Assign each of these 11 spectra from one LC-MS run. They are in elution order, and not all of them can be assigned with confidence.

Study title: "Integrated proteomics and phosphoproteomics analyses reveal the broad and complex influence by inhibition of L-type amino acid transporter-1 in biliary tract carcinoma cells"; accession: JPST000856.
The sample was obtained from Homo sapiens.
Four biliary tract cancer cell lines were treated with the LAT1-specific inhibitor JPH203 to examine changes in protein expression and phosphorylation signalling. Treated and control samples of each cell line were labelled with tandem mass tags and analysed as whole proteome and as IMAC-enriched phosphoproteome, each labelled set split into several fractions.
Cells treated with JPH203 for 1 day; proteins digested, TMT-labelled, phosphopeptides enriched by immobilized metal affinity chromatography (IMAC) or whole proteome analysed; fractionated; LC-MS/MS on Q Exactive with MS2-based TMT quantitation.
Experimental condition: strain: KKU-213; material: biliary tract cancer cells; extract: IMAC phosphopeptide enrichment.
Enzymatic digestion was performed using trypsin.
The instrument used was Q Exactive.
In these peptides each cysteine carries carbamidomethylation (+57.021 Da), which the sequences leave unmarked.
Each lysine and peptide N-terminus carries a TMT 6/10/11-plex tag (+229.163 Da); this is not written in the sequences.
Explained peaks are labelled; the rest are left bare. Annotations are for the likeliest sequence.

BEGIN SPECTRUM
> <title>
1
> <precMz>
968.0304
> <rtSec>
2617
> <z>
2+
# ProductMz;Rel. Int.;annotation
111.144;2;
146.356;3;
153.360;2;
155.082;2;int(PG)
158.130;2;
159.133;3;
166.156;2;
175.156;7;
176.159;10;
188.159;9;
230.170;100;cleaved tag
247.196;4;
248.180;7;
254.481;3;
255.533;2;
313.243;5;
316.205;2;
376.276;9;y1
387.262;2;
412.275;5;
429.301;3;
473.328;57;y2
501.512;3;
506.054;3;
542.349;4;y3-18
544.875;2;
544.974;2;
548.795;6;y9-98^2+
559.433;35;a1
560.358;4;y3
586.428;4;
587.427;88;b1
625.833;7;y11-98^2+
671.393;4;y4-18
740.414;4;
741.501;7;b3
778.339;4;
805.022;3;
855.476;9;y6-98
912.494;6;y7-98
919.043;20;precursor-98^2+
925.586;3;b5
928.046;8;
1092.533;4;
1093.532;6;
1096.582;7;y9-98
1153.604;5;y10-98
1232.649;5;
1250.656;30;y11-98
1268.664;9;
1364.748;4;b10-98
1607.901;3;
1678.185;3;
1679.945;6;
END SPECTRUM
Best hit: KPGPSGPS[+79.9663]ESPK [60%] / KPGPSGPSES[+79.9663]PK [40%]

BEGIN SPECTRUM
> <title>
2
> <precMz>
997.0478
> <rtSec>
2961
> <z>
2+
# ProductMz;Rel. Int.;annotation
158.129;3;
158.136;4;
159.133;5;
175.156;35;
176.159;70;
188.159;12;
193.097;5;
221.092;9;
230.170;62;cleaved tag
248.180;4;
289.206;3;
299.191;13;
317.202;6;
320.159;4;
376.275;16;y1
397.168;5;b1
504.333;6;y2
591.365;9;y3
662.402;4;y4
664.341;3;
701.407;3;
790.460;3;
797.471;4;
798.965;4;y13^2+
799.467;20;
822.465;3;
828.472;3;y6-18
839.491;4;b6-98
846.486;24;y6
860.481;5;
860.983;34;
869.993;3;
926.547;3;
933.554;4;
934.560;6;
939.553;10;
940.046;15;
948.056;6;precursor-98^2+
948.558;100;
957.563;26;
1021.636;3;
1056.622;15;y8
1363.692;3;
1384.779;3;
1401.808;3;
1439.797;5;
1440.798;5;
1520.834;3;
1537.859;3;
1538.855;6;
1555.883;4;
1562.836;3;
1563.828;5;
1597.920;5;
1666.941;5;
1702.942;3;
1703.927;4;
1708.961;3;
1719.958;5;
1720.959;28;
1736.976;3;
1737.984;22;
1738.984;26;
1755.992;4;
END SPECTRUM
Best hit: S[+79.9663]PVSTRPLPSASQK [90%]

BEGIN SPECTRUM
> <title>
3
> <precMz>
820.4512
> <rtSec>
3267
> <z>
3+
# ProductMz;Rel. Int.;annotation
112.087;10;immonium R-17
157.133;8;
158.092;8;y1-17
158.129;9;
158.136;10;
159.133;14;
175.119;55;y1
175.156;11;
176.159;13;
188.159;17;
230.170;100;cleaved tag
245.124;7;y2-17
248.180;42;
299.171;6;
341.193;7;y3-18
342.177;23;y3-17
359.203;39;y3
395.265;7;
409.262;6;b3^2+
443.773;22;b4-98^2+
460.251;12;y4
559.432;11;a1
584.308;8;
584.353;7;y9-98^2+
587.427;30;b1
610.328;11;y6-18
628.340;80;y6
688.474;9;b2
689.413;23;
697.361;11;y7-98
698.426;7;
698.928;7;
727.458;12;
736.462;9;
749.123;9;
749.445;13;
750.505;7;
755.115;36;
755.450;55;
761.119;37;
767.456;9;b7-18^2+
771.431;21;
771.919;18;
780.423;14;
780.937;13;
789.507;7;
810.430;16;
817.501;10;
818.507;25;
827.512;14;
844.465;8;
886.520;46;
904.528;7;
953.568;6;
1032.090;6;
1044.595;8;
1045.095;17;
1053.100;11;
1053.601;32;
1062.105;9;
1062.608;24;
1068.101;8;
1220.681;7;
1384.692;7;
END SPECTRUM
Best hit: KTES[+79.9663]PIKLS[+79.9663]PATPSR [99%]

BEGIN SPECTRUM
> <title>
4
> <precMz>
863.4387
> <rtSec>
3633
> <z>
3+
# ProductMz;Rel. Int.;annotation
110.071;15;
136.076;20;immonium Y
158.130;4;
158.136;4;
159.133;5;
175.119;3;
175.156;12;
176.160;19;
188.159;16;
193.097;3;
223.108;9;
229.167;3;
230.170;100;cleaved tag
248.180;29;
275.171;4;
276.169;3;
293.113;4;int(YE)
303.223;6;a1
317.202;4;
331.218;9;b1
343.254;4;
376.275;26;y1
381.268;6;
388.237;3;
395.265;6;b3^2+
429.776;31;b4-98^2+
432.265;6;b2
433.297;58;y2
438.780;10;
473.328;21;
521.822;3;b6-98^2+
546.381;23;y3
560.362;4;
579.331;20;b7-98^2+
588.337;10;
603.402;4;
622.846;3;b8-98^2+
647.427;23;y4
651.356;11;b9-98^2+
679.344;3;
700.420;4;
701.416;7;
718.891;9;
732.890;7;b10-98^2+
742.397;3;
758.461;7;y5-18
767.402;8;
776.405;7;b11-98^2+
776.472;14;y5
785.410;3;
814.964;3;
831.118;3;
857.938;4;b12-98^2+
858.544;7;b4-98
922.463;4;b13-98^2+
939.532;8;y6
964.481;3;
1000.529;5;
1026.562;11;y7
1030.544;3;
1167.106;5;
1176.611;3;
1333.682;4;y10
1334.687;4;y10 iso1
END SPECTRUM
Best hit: TTKS[+79.9663]PSDSGYSYETIGK [90%] / TTKSPS[+79.9663]DSGYSYETIGK [10%]

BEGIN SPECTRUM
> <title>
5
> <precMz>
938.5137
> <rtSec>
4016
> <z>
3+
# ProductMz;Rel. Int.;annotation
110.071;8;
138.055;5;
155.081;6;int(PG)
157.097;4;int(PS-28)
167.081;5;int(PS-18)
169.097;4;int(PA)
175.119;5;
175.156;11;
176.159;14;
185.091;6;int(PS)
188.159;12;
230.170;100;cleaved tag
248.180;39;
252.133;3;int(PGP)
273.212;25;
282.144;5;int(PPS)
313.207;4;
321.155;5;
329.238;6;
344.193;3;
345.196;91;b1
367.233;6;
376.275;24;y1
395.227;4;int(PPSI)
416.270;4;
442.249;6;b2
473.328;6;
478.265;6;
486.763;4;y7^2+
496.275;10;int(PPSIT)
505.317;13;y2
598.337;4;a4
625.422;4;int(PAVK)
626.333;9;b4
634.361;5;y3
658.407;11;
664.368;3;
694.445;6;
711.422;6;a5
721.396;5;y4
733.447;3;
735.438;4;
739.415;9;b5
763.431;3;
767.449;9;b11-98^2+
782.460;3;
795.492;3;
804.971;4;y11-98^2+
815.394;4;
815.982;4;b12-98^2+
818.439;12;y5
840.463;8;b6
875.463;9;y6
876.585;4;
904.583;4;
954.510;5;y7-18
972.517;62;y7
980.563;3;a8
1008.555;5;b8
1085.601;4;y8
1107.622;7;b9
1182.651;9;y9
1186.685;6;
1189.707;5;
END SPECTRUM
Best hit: DPPSITPAVKS[+79.9663]PLPGPSEEK [99%]

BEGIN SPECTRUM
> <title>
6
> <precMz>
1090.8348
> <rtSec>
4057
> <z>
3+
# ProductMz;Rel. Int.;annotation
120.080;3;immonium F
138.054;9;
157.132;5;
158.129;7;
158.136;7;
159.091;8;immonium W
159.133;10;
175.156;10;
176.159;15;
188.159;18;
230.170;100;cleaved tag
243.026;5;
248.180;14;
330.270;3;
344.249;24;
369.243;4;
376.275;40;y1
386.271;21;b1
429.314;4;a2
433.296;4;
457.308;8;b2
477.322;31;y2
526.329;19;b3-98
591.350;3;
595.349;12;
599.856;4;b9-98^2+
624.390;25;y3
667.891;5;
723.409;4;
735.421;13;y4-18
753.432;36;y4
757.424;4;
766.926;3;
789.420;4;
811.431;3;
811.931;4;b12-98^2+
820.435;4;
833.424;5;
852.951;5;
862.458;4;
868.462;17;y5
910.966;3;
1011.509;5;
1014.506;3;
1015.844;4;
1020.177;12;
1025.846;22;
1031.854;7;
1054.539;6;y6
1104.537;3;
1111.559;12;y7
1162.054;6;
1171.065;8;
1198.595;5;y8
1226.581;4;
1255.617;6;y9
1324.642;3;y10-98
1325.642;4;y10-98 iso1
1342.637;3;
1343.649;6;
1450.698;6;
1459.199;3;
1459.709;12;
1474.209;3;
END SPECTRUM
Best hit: RAS[+79.9663]SKGGGGYTCQS[+79.9663]GSGWDEFTK [35%] / RAS[+79.9663]SKGGGGY[+79.9663]TCQSGSGWDEFTK [15%] / RASS[+79.9663]KGGGGYTCQS[+79.9663]GSGWDEFTK [15%] / RAS[+79.9663]SKGGGGYT[+79.9663]CQSGSGWDEFTK [10%]

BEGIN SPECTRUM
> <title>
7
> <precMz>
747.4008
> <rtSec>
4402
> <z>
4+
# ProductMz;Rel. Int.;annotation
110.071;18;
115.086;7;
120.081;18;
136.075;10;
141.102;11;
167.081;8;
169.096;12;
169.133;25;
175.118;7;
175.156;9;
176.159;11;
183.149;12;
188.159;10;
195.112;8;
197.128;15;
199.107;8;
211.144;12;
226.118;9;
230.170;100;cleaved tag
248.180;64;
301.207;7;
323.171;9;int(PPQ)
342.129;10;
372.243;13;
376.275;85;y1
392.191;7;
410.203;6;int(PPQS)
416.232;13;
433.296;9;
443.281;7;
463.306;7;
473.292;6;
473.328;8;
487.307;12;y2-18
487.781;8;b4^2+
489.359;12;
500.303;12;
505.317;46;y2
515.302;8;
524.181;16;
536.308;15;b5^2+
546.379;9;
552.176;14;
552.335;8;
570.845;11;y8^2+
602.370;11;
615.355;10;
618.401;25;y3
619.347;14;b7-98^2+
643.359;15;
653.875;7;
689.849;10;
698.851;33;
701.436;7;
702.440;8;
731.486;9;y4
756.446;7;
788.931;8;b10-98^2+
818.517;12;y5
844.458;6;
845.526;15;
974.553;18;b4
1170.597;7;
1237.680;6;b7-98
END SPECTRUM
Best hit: EKEEPPS[+79.9663]PIEATPPQSLLEK [90%]

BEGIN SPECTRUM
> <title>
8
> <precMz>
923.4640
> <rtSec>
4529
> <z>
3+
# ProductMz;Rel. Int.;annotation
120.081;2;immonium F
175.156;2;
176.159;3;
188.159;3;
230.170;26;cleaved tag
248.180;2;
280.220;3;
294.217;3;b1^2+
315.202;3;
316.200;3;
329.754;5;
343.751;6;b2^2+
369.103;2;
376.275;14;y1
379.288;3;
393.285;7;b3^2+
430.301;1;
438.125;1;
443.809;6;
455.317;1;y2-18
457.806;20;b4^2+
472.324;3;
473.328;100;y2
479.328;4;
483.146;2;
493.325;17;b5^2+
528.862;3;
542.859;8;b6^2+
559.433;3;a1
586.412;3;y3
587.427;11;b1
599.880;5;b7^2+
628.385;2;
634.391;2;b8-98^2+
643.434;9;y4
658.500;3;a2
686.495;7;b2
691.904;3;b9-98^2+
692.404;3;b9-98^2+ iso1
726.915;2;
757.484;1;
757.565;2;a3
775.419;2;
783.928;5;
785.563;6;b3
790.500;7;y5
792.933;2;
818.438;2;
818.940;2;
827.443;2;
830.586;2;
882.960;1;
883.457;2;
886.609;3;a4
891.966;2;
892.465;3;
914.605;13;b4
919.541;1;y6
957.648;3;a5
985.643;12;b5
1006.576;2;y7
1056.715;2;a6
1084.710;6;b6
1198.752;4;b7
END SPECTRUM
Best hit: KVVEAVNS[+79.9663]DS[+79.9663]DSEFGIPK [65%] / KVVEAVNS[+79.9663]DSDS[+79.9663]EFGIPK [30%]

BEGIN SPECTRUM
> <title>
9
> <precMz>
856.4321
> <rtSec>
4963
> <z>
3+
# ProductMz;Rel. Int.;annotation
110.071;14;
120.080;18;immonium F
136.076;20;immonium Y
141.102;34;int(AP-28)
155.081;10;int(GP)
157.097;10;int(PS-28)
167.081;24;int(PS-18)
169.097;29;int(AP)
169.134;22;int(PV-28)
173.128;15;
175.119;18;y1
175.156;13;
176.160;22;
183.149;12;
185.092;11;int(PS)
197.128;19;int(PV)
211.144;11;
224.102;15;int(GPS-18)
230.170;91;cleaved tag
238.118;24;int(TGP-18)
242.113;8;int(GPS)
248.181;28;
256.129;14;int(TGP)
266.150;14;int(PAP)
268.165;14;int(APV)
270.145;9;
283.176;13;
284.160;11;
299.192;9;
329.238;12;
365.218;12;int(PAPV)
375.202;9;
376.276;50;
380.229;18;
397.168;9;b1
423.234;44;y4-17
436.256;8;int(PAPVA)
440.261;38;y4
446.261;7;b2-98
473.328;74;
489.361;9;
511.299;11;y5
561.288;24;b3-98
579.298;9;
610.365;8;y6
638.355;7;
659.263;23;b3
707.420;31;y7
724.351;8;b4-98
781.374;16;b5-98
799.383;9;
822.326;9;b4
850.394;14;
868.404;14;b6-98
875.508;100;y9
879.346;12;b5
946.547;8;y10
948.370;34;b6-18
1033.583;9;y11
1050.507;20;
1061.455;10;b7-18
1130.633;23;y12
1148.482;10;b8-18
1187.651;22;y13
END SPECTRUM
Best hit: S[+79.9663]FDYGSLSLTGPSAPAPVAPPAR [99%]

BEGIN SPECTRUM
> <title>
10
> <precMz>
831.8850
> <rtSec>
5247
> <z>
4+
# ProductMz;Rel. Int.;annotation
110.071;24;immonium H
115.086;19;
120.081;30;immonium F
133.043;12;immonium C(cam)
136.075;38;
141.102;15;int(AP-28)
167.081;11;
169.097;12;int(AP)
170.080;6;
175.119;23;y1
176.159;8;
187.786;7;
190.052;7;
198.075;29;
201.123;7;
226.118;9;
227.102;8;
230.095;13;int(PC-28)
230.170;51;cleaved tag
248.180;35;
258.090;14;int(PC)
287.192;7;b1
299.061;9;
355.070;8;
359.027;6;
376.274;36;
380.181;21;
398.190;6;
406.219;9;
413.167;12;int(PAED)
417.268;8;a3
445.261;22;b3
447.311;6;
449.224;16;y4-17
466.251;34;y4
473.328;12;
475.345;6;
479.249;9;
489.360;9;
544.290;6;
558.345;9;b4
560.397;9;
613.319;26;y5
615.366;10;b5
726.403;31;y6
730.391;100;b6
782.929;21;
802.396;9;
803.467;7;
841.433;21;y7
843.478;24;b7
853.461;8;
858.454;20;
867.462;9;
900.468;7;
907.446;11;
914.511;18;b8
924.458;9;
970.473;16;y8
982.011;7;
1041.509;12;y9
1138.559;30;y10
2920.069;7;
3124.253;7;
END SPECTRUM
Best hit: GSALGDLAPS[+79.9663]RPPSFS[+79.9663]PCPAEDLFPGHR [45%] / GSALGDLAPSRPPS[+79.9663]FS[+79.9663]PCPAEDLFPGHR [30%] / GSALGDLAPS[+79.9663]RPPS[+79.9663]FSPCPAEDLFPGHR [20%]

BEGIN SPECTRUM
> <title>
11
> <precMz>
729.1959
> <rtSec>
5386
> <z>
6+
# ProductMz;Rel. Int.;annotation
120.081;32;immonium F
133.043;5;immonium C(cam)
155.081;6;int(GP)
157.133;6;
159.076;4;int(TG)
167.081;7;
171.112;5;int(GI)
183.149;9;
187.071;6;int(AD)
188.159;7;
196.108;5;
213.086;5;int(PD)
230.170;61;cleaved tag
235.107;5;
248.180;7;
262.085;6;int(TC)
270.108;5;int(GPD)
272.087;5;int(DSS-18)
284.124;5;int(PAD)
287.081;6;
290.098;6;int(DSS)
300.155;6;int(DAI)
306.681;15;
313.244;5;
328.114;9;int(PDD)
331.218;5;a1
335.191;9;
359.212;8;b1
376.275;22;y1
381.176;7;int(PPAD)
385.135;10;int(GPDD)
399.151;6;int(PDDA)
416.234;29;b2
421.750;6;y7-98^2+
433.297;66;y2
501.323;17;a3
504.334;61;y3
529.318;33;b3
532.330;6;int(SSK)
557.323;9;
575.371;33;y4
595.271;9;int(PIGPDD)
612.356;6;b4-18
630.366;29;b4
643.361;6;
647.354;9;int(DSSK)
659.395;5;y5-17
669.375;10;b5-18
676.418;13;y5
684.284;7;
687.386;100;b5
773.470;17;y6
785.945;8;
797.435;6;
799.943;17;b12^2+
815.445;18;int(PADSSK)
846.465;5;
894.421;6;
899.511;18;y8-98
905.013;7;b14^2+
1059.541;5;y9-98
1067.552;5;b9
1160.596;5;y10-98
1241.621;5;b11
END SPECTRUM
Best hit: EGITGPPADSSKPIGPDDAIDALSSDFTCGS[+79.9663]PTAAGK [99%]